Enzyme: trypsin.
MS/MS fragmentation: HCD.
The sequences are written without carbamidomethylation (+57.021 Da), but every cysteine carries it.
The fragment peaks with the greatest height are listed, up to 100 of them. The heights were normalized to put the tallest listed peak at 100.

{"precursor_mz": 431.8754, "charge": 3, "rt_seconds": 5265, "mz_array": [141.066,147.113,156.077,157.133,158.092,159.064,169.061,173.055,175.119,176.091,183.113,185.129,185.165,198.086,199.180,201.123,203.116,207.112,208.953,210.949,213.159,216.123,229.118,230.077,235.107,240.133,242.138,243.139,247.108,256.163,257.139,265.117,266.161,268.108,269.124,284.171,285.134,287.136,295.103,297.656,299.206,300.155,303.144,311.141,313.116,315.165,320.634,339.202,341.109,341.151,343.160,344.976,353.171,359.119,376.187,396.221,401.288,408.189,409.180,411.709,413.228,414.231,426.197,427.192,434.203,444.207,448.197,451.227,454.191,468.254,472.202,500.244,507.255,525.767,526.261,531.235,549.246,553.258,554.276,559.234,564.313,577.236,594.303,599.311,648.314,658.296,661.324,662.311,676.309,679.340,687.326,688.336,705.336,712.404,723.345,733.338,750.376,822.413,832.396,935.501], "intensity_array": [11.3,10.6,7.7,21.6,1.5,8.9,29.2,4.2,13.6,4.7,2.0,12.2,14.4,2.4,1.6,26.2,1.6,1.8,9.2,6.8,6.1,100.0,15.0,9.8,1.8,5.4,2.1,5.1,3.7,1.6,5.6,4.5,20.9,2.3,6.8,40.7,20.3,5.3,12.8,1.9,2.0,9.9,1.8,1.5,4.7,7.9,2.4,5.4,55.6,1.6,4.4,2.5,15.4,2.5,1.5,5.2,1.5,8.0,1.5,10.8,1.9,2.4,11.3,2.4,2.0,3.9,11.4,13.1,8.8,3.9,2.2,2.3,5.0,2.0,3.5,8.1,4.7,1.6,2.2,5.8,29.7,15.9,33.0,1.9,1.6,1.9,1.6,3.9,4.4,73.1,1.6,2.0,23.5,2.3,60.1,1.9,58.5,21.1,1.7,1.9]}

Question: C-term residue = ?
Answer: Lysine (K)

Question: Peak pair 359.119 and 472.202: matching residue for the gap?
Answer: Peak-to-peak difference 113.083; matches leucine or isoleucine (L/I), residue mass 113.084.

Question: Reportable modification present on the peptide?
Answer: No modifications to list.

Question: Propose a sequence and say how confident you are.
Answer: EGGDLVEYFHK
Match probability: 99%
Other candidates: none in contention

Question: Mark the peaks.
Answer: {"y1": 147.113, "y2": 284.171, "y3²⁺": 216.123, "y4": 594.303, "y4²⁺": 297.656, "y5": 723.345, "y6": 822.413, "y6²⁺": 411.709, "y7": 935.501, "y7²⁺": 468.254, "y8²⁺": 525.767, "y9²⁺": 554.276, "b4": 359.119, "b5": 472.202, "y2-H2O": 266.161, "y3-H2O": 413.228, "y5-H2O": 705.336, "y5-H2O²⁺": 353.171, "b2-H2O": 169.061, "b4-H2O": 341.109, "b5-H2O": 454.191, "b6-H2O": 553.258, "a5": 444.207, "p-NH3³⁺": 426.197, "internal GD": 173.055, "internal LV-CO": 185.165, "internal DL-CO": 201.123, "internal LV": 213.159, "internal DL": 229.118, "internal GGD": 230.077, "internal FH-CO": 257.139, "internal FH": 285.134, "internal GGDL": 343.160, "internal YFH": 448.197, "internal EYFH": 577.236}
Looks chimeric with: IADLFER [z=2] - y1 175.119, b2 185.129, b3 300.155, y3 451.227, y4 564.313, y5 679.340, y6 750.376